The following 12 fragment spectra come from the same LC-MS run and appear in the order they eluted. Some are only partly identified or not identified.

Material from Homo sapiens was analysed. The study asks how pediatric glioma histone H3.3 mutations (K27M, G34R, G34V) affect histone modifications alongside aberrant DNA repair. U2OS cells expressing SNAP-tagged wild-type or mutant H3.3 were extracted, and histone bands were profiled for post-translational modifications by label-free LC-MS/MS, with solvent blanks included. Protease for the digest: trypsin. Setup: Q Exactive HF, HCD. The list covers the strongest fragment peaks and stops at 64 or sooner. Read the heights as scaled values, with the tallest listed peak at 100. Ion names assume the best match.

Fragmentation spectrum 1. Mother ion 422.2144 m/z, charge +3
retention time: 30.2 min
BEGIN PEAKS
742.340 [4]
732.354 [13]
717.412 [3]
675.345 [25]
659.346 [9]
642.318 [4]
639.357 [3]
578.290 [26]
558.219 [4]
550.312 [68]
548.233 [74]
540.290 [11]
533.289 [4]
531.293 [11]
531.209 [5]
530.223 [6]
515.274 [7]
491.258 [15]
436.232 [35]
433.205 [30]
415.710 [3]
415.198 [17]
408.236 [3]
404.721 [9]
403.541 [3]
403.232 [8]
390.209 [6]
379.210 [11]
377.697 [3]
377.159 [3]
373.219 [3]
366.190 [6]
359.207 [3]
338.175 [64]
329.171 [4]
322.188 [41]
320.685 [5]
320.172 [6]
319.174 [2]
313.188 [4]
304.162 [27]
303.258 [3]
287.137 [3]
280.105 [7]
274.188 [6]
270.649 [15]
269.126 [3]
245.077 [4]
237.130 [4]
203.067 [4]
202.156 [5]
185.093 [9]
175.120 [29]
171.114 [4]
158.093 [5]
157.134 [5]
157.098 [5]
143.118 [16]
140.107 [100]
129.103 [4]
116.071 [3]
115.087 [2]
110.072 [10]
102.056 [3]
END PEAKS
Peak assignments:
mz,ion
175.120,y1 +R
304.162,y2 +E
433.205,y3 +E
548.233,y4 +D
732.354,y5 +K[+56.0262]
322.188,b2 +K[+56.0262]H
379.210,b3 +G
436.232,b4 +G
533.289,b5 +P
717.412,b6 +K[+56.0262]
359.207,b6^2
158.093,y1-NH3
287.137,y2-NH3
415.198,y3-H2O
530.223,y4-H2O
531.209,y4-NH3
515.274,b5-H2O
157.134,a1
408.236,a4
102.056,E immonium
110.072,H immonium
Assignment: K[+56.0262]HGGPK[+56.0262]DEER [probable]
Matched intensity: 40%
Precursor neutral mass: 1263.621 Da

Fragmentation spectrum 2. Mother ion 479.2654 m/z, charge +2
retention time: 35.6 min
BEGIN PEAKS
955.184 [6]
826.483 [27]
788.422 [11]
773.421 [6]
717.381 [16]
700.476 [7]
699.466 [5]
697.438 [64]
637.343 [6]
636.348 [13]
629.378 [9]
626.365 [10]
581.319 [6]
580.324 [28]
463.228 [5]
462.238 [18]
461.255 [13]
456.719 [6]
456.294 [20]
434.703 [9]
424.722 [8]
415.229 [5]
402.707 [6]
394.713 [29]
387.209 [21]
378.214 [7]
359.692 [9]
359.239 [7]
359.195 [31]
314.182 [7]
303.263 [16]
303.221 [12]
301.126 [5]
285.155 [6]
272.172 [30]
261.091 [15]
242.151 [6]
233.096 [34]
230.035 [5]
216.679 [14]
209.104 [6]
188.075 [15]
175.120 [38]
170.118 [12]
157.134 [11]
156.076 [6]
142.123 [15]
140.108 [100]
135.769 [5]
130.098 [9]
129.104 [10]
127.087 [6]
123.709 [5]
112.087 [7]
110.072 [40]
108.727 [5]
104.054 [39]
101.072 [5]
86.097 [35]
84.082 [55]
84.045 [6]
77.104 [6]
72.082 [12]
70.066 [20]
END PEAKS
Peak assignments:
mz,ion
175.120,y1 +R
272.172,y2 +P
456.294,y3 +K[+56.0262]
697.438,y5 +GK[+56.0262]
826.483,y6 +E
261.091,b2 +ME
233.096,a2
70.066,P immonium
84.045,E-H2O immonium
104.054,M immonium
112.087,R-NH3 immonium
Assignment: MEGK[+56.0262]K[+56.0262]PR [probable]
Matched intensity: 29%
Precursor neutral mass: 956.516 Da

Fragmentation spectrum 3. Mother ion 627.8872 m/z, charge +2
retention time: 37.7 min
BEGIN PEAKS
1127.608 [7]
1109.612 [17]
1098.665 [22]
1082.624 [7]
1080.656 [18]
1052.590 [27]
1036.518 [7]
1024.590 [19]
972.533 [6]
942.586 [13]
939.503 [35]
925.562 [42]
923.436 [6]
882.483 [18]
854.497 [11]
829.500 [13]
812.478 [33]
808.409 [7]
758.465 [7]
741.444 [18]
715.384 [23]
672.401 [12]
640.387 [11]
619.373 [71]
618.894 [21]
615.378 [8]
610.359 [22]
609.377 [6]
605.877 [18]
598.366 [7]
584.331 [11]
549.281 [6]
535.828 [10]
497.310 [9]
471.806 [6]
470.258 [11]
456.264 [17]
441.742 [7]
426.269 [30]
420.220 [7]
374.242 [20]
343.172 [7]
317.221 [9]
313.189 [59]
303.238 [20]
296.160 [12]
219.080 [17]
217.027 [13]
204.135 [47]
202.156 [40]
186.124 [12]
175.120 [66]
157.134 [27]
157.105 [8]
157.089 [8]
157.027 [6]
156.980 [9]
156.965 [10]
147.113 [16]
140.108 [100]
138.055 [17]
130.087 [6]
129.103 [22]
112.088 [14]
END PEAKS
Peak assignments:
mz,ion
175.120,y1 +R
758.465,y6
829.500,y7 +A
942.586,y8 +L
313.189,b2 +QK[+56.0262]
426.269,b3 +L
497.310,b4 +A
1080.656,b9
741.444,y6-NH3
812.478,y7-NH3
925.562,y8-NH3
296.160,b2-NH3
619.373,prec-NH3^2
112.088,R-NH3 immonium
Assignment: QK[+56.0262]LARVTQVR [uncertain]
Precursor neutral mass: 1253.760 Da

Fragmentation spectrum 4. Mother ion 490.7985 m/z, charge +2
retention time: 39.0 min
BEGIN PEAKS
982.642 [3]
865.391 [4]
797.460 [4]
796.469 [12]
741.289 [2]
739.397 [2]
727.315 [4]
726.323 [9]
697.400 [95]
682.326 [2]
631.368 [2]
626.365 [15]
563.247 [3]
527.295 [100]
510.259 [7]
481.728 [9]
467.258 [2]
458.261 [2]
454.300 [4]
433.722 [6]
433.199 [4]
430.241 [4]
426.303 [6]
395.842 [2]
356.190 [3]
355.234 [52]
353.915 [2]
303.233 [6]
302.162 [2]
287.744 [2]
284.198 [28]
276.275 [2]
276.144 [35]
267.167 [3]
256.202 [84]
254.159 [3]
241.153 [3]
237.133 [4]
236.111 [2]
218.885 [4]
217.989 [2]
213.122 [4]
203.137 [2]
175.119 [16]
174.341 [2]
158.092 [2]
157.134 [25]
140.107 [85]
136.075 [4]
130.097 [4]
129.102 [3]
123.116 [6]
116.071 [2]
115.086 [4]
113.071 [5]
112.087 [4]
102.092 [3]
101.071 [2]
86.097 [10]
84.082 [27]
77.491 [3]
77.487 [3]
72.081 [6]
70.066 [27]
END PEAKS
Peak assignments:
mz,ion
175.119,y1 +R
430.241,y4 +GPT
527.295,y5 +P
626.365,y6 +V
697.400,y7 +A
796.469,y8 +V
284.198,b2 +K[+56.0262]V
355.234,b3 +A
454.300,b4 +V
158.092,y1-NH3
356.190,y3-NH3
267.167,b2-NH3
157.134,a1
256.202,a2
70.066,P immonium
72.081,V immonium
112.087,R-NH3 immonium
Assignment: K[+56.0262]VAVPGPTR [probable]
Matched intensity: 61%
Precursor neutral mass: 979.582 Da

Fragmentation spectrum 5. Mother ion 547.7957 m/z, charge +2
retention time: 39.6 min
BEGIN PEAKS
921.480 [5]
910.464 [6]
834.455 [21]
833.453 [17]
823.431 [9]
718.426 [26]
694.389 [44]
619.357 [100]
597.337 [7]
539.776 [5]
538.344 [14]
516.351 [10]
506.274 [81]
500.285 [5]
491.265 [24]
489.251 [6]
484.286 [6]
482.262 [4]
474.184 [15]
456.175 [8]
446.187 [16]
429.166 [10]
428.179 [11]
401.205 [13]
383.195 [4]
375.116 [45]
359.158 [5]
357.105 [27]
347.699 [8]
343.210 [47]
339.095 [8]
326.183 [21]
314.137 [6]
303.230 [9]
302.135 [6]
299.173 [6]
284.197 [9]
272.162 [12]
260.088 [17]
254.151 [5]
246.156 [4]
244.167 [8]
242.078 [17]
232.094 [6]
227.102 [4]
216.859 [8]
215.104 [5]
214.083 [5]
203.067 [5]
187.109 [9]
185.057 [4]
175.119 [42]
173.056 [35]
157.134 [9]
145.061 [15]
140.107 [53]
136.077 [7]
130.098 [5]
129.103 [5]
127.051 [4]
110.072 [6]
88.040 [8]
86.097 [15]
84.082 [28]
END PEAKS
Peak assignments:
mz,ion
175.119,y1 +R
500.285,y4 +PLD
597.337,y5 +P
299.173,y5^2
694.389,y6 +P
347.699,y6^2
823.431,y7 +E
910.464,y8 +S
272.162,b2 +K[+56.0262]S
401.205,b3 +E
254.151,b2-H2O
383.195,b3-H2O
157.134,a1
244.167,a2
86.097,L/I immonium
88.040,D immonium
Assignment: K[+56.0262]SEPPPLDR [probable]
Matched intensity: 20%
Precursor neutral mass: 1093.577 Da

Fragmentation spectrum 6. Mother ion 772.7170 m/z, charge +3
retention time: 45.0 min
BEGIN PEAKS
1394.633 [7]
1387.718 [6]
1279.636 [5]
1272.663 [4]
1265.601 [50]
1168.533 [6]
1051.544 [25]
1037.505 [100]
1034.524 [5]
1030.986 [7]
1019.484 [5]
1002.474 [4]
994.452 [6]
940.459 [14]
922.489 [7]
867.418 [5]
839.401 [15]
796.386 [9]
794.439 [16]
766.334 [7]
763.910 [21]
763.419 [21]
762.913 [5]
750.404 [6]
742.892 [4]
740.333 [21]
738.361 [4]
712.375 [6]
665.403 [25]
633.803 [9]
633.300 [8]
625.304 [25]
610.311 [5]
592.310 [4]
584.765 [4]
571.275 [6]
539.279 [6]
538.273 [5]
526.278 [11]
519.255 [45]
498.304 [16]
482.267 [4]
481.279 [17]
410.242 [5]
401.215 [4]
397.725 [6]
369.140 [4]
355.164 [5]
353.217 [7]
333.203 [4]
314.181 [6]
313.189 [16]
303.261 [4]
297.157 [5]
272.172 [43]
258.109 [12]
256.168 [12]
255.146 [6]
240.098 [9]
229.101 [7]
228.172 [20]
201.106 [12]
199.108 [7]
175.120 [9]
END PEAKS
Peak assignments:
mz,ion
175.120,y1 +R
272.172,y2 +P
401.215,y3 +E
538.273,y4 +H
625.304,y5 +S
740.333,y6 +D
839.401,y7 +V
940.459,y8 +T
1037.505,y9 +P
519.255,y9^2
1168.533,y10 +M
584.765,y10^2
1265.601,y11 +P
633.300,y11^2
1394.633,y12 +E
1002.474,y17^2
1030.986,y18^2 +G
256.168,b2 +[+56.0262]-KA
313.189,b3 +G
410.242,b4 +P
481.279,b5 +A
665.403,b6 +K[+56.0262]
333.203,b6^2
794.439,b7 +E
397.725,b7^2
922.489,b8 +Q
1051.544,b9 +E
526.278,b9^2
1279.636,b11 +PM
255.146,y2-NH3
1019.484,y9-H2O
1034.524,b9-NH3
228.172,a2
199.108,internal PT
201.106,internal PM-CO
229.101,internal PM
240.098,internal EQ-H2O
258.109,internal EQ
297.157,internal AGPA
353.217,internal PAK[+56.0262]
355.164,internal QEP
571.275,internal K[+56.0262]EQE
633.803,y11^2+i
Assignment: [+56.0262]-KAGPAK[+56.0262]EQEPMPTVDSHEPR [probable]
Matched intensity: 80%
Precursor neutral mass: 2315.129 Da

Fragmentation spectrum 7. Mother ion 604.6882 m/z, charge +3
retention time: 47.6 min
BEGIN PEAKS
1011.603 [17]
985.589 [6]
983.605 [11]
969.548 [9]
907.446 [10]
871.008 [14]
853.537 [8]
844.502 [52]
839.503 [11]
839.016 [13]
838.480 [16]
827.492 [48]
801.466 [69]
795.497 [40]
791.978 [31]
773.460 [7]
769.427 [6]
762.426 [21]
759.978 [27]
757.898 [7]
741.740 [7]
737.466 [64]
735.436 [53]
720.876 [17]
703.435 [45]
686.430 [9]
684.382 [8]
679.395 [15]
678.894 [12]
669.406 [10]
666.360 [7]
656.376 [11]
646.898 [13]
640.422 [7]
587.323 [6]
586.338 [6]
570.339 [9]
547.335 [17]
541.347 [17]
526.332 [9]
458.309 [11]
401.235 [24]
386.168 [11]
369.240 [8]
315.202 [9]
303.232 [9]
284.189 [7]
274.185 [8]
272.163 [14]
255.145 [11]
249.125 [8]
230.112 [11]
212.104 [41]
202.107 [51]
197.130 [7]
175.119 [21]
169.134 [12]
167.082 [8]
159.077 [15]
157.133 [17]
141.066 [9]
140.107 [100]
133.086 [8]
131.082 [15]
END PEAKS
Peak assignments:
mz,ion
175.119,y1 +R
458.309,y3 +VK[+56.0262]
801.466,y6 +PVM[+15.9949]
401.235,y6^2
985.589,y7 +K[+56.0262]
678.894,y10^2 +RSQ
735.436,y11^2 +L
791.978,y12^2 +I
827.492,y13^2 +A
871.008,y14^2 +S
159.077,b2 +AS
230.112,b3 +A
1011.603,b9
541.347,y4-CH4SO
737.466,y6-CH4SO
369.240,y6-CH4SO^2
646.898,y10-CH4SO^2
703.435,y11-CH4SO^2
759.978,y12-CH4SO^2
795.497,y13-CH4SO^2
839.016,y14-CH4SO^2
141.066,b2-H2O
212.104,b3-H2O
131.082,a2
983.605,a9
272.163,internal SAI
679.395,y10^2+i
Assignment: ASAILRSQK[+56.0262]PVM[+15.9949]VK[+56.0262]R [probable]
Matched intensity: 55%
Precursor neutral mass: 1811.043 Da

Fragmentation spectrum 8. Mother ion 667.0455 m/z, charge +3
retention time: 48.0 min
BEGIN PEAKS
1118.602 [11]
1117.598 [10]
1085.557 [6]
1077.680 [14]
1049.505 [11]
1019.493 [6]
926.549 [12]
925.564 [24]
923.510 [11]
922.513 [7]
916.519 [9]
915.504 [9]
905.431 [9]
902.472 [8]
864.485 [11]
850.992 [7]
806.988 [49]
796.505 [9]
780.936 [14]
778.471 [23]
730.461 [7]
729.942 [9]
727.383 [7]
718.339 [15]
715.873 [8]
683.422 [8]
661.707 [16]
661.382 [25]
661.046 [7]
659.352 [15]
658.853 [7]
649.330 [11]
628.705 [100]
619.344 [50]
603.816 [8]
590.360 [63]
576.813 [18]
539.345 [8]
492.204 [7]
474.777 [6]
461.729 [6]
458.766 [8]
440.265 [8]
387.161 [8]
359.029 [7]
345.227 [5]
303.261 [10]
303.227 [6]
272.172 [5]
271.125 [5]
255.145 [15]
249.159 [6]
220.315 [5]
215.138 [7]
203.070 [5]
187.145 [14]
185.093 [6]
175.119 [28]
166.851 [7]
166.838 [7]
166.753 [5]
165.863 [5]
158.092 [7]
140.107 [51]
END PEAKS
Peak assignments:
mz,ion
175.119,y1 +R
272.172,y2 +P
683.422,y5 +NLK[+56.0262]
796.505,y6 +L
1077.680,y8 +PK[+56.0262]
539.345,y8^2
729.942,y11^2 +PQR
778.471,y12^2 +P
806.988,y13^2 +G
590.360,y14^3 +R
628.705,y15^3 +D
387.161,b3 +DDR
271.125,b5^2 +GP
461.729,b8^2 +PQR
1019.493,b9 +P
658.853,b11^2 +K[+56.0262]L
715.873,b12^2 +N
864.485,b14^2 +LK[+56.0262]
158.092,y1-NH3
255.145,y2-NH3
905.431,b8-NH3
203.070,a2
661.046,prec-H2O^3
661.382,prec-NH3^3
Assignment: DDRGPPQRPK[+56.0262]LNLK[+56.0262]PR [probable]
Matched intensity: 49%
Precursor neutral mass: 1998.115 Da

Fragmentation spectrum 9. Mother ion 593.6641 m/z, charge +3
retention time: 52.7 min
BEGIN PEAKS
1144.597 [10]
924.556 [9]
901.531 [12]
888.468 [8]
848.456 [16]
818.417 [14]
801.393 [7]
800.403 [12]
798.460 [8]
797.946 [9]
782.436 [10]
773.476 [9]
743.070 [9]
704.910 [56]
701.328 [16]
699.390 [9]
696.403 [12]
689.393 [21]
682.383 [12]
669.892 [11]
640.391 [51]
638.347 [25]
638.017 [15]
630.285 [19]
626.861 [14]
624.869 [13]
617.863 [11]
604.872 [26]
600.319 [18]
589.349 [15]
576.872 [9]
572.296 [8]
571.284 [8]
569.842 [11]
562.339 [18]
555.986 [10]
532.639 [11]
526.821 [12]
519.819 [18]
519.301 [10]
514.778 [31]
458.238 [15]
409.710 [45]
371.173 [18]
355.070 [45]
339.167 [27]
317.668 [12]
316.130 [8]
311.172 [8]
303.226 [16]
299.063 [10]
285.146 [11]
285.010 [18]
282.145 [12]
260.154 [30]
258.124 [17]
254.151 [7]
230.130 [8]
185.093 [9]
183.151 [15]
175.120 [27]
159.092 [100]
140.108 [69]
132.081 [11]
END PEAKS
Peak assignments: none
Assignment: unassigned
Precursor neutral mass: 1777.970 Da

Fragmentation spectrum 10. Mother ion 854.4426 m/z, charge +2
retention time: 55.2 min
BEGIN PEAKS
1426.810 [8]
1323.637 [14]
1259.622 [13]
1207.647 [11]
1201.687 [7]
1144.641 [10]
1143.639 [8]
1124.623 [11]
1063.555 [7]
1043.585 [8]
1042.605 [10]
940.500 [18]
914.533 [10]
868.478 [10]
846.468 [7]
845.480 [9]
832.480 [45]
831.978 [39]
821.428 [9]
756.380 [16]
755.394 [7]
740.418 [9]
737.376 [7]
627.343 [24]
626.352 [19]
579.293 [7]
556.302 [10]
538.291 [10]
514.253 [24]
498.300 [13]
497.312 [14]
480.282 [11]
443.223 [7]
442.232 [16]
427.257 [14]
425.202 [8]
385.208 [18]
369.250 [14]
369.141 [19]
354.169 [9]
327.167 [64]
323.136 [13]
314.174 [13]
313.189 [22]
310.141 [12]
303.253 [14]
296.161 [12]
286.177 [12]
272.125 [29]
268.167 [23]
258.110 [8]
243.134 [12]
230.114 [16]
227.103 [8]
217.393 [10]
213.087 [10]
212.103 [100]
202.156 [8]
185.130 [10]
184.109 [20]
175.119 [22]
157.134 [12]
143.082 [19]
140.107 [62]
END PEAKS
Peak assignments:
mz,ion
230.114,y2 +NP
327.167,y3 +P
143.082,b2 +AA
272.125,b3 +E
385.208,b4 +L
514.253,b5 +E
756.380,b7 +LE
940.500,b8 +K[+56.0262]
1124.623,b9 +K[+56.0262]
212.103,y2-H2O
213.087,y2-NH3
310.141,y3-NH3
296.161,internal AEL-H2O
314.174,internal AEL
427.257,internal LEK[+56.0262]
442.232,internal K[+56.0262]QE
497.312,internal K[+56.0262]K[+56.0262]Q
556.302,internal ELEK[+56.0262]
626.352,internal EK[+56.0262]K[+56.0262]Q
Assignment: AAELELEK[+56.0262]K[+56.0262]QEPNP [probable]
Matched intensity: 41%
Precursor neutral mass: 1706.871 Da

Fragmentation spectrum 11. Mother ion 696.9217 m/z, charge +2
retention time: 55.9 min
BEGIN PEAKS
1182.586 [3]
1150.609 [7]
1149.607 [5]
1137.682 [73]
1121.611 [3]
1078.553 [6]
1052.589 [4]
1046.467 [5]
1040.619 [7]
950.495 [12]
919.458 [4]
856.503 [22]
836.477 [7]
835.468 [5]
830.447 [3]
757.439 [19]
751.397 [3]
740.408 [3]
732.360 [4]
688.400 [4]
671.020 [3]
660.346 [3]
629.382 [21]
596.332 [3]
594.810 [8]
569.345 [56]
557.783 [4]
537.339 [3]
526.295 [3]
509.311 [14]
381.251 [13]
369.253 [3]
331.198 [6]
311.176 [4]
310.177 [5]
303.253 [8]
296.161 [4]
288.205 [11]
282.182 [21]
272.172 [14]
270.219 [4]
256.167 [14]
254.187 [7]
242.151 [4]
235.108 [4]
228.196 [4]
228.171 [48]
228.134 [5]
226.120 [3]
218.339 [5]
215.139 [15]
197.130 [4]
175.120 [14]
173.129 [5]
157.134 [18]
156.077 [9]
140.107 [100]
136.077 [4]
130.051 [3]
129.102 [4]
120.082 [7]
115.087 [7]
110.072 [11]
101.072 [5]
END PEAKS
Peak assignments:
mz,ion
175.120,y1 +R
272.172,y2 +P
629.382,y5 +PFL
757.439,y6 +Q
856.503,y7 +V
1040.619,y8 +K[+56.0262]
1137.682,y9 +P
569.345,y9^2
256.167,b2 +K[+56.0262]A
537.339,b4 +PK[+56.0262]
740.408,y6-NH3
157.134,a1
228.171,a2
226.120,internal QP
228.134,internal VQ
254.187,internal PK[+56.0262]-CO
282.182,internal PK[+56.0262]
381.251,internal PK[+56.0262]V
509.311,internal PK[+56.0262]VQ
101.072,Q immonium
120.082,F immonium
Assignment: K[+56.0262]APK[+56.0262]VQPFLPR [probable]
Matched intensity: 54%
Precursor neutral mass: 1391.829 Da

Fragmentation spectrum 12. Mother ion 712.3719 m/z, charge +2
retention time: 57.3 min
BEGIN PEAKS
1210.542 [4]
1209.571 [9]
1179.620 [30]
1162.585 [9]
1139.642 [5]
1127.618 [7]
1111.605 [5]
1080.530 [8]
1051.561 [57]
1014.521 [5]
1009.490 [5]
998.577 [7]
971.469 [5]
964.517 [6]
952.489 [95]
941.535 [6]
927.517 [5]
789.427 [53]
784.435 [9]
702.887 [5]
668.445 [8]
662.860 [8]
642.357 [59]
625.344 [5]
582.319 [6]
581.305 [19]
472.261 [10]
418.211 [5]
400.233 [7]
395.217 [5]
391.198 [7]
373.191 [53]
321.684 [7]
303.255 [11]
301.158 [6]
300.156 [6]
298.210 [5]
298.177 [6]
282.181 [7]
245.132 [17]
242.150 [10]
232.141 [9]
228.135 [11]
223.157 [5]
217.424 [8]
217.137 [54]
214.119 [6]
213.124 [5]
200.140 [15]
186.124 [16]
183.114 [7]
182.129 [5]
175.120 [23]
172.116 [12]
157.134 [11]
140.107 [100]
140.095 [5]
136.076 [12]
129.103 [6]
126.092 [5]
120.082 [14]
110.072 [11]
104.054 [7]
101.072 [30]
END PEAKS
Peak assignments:
mz,ion
175.120,y1 +R
232.141,y2 +G
642.357,y5 +PK[+56.0262]E
321.684,y5^2
789.427,y6 +F
395.217,y6^2
952.489,y7 +Y
1051.561,y8 +V
1179.620,y9 +Q
245.132,b2 +MI
373.191,b3 +Q
472.261,b4 +V
1162.585,y9-NH3
581.305,y9-H2O^2
217.137,a2
200.140,internal QV-CO
228.135,internal QV
242.150,internal IQ
282.181,internal PK[+56.0262]
391.198,internal QVY
101.072,Q immonium
104.054,M immonium
120.082,F immonium
136.076,Y immonium
Assignment: MIQVYFPK[+56.0262]EGR [probable]
Matched intensity: 63%
Precursor neutral mass: 1422.729 Da